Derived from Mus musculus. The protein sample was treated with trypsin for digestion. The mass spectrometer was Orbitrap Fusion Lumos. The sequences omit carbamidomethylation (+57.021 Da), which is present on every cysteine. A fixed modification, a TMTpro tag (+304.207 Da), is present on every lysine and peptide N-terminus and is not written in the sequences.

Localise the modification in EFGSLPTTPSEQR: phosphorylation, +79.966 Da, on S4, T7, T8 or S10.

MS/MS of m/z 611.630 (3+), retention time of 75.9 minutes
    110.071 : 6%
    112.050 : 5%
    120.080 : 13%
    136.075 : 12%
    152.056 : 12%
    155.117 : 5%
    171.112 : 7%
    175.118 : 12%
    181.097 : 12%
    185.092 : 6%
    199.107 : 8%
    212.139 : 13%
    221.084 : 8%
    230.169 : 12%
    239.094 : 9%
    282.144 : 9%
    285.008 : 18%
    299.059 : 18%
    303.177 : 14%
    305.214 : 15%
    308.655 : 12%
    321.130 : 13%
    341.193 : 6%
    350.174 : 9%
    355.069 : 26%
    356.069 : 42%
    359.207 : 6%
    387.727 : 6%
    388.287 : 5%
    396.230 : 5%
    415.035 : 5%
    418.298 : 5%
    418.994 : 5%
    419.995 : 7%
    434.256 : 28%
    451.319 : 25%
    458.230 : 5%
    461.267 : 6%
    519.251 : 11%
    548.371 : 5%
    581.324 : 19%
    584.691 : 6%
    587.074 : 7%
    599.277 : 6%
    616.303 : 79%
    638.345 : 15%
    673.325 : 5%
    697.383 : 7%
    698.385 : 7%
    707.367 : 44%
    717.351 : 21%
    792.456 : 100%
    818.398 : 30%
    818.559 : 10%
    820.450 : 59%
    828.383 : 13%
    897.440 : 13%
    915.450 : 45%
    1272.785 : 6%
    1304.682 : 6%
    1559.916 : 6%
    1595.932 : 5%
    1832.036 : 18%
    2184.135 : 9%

The modification is assigned to S4: EFGS[+79.9663]LPTTPSEQR. y8++ at 458.230, y7+ at 818.398 and y8+ at 915.450 can be explained by S4 but not by T7. A modification at S4 accounts for y6+ at 717.351, y7+ at 818.398 and y8+ at 915.450, whereas one at T8 does not. A modification at S4 accounts for y5+ at 616.303, y7+ at 818.398 and y8+ at 915.450, whereas one at S10 does not.

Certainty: 0.99
Matched peaks: 120.080 (F immonium), 171.112 (PT-CO internal), 175.118 (y1+), 181.097 (PT-H2O internal), 185.092 (PS internal), 199.107 (PT internal), 303.177 (y2+), 305.214 (whole tag), 308.655 (y5++), 350.174 (y6-H2O++), 434.256 (b1+), 458.230 (y8++), 519.251 (y4+), 581.324 (b2+), 599.277 (y5-NH3+), 616.303 (y5+), 638.345 (b3+), 707.367 (b4-H3PO4+), 717.351 (y6+), 818.398 (y7+), 820.450 (b5-H3PO4+), 897.440 (y8-H2O+), 915.450 (y8+)